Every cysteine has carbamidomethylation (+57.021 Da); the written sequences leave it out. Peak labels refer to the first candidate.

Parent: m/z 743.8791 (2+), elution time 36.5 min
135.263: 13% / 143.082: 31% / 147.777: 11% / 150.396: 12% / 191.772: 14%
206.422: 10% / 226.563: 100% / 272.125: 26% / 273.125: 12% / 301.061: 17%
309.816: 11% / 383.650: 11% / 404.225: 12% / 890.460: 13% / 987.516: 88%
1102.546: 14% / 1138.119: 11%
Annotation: {"143.082": "b2", "272.125": "b3", "404.225": "y3", "890.460": "y8", "987.516": "y9", "1102.546": "y10"}
Candidates, best first: {"AAELDPSNTAITQR": "90%"}
PTMs: none; Chemical formula: C61H103N19O24; Mass error: +0.9 ppm; Matched intensity: 45%; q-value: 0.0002; Precursor neutral mass: 1485.744 Da

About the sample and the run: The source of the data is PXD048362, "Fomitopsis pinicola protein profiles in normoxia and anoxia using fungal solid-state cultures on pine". The specimen is from Fomitopsis pinicola. Proteins were cut into peptides with trypsin. Instrument | Orbitrap Exploris 480.